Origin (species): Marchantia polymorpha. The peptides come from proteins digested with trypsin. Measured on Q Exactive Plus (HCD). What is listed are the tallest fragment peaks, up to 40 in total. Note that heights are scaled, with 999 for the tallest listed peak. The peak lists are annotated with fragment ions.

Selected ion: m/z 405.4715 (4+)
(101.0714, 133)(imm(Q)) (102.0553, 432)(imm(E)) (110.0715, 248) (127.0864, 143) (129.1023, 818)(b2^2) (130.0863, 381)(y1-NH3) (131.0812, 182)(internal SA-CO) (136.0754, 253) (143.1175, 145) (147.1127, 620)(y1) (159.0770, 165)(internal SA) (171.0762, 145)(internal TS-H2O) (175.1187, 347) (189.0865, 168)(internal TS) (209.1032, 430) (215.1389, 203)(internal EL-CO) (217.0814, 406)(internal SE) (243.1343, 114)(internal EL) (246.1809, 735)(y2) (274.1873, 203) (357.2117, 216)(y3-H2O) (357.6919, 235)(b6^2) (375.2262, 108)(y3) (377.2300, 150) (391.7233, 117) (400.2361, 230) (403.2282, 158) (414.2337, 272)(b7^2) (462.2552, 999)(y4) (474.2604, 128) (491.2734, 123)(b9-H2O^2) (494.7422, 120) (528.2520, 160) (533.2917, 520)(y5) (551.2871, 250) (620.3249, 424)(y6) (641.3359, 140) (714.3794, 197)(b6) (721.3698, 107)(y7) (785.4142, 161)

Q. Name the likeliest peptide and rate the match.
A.
- KKAEQELATSASEVK - 99%

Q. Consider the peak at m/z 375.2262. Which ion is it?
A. The m/z 375.2262 peak is y3, meaning the last 3 residues (EVK), charge 1+.

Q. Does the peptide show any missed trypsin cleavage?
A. Missed after K1 and K2; count 2.

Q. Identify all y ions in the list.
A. y1, y2, y3, y4, y5, y6 and y7.

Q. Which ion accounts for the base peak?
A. Ion y4 is the peak at m/z 462.2552: the last 4 residues (SEVK), charge 1+.